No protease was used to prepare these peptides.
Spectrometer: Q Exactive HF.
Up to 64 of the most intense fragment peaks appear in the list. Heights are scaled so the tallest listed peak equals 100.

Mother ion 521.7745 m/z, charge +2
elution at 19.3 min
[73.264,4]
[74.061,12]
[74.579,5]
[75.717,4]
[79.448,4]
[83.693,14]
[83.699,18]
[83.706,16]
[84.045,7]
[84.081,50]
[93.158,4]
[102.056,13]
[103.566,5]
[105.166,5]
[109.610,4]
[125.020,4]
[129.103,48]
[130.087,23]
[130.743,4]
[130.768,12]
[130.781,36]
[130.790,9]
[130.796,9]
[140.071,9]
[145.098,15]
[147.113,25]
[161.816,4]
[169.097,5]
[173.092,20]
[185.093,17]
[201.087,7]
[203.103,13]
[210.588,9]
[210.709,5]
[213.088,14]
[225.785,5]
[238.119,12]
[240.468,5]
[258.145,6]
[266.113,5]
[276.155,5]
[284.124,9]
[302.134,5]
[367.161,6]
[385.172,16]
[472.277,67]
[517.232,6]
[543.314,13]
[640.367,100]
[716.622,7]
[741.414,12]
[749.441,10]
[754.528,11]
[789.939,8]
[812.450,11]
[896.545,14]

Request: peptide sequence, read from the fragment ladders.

Neutral precursor mass: 1041.534 Da, from m/z 521.7745 at charge 2+.

The y ladder begins at 19.018 (water plus a proton) and is read from the C-terminus:
y1 147.113: +128.095 = K
y2 276.155: +129.042 = E
y4 472.277: +196.122 = tentatively P + V, order unknown
y5 543.314: +71.037 = A
y6 640.367: +97.053 = P
y7 741.414: +101.047 = T
y8 812.450: +71.036 = A
Spacing between the final y ion and MH+: 230.09 = tentatively E + T, or M + V, order unknown

Partial sequence: <230.09>ATPA<196.122>EK.

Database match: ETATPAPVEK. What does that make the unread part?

230.09: ET, 230.090 by calculation
196.122: PV, 196.121 by calculation
Its calculated mass is 1041.534 Da, and the precursor gives 1041.534.

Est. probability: 99%
Peak annotations: 147.113 y1, 276.155 y2, 472.277 y4, 543.314 y5, 640.367 y6, 741.414 y7, 812.450 y8, 302.134 b3, 129.103 y1-H2O, 130.087 y1-NH3, 258.145 y2-H2O, 213.088 b2-H2O, 284.124 b3-H2O, 385.172 b4-H2O, 102.056 a1, 203.103 a2, 145.098 int. TA-CO, 169.097 int. PA, 173.092 int. TA, 74.061 immonium T, 84.045 immonium E-H2O, 84.081 immonium K-NH3